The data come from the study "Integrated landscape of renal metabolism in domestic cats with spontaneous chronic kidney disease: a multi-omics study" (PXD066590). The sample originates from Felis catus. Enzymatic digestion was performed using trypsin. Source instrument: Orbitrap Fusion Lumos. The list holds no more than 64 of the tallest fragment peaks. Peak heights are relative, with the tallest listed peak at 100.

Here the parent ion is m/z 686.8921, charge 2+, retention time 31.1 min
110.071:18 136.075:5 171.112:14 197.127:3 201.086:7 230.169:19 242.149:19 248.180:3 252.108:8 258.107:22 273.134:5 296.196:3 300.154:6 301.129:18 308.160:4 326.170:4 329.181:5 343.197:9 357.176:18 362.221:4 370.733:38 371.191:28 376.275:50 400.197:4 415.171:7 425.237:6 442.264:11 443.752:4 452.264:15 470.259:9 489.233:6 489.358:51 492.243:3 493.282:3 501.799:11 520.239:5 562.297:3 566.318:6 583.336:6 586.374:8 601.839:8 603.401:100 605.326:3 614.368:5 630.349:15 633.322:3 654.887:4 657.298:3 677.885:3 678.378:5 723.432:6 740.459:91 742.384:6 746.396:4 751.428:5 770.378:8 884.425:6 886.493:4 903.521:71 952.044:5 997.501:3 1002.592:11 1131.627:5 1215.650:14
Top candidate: IGAEVYHNLK(tmt)
Certainty: confident
Could also be: none
Modifications: a TMT 6/10/11-plex tag on K10; Elemental formula: C60[13C]4H102N15[15N]O17; Mass error: -1.2 ppm; Explained intensity: 85%; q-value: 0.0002; Organism: Felis catus; Observed mass: 1371.770 Da; Order taken from the database: none
Assigned peaks: 603.401 = y3, 740.459 = y4, 903.521 = y5, 489.358 = y2, 376.275 = y1, 371.191 = b4, 258.107 = internal-GAE, 230.169 = whole tag, 242.149 = b3, 357.176 = internal-GAEV, 301.129 = internal-YH, 110.071 = imm H, 630.349 = y9^2, 452.264 = y5^2, 171.112 = b2, 442.264 = a5, 501.799 = y6^2, 1002.592 = y6, 470.259 = b5, 343.197 = a4, 601.839 = y8^2, 252.108 = internal-HN, 586.374 = y3-17, 770.378 = b7, 201.086 = internal-AE, 415.171 = internal-YHN, 884.425 = b8, 723.432 = y4-17, 566.318 = y7^2, 742.384 = a7, 300.154 = internal-AEV, 678.378 = p-17^2, 136.075 = imm Y, 1131.627 = y7, 273.134 = internal-YH-28, 400.197 = internal-VYH, 886.493 = y5-17, 443.752 = y5-17^2, 677.885 = p-18^2, 493.282 = y6-17^2, 997.501 = b9, 633.322 = b6, 605.326 = a6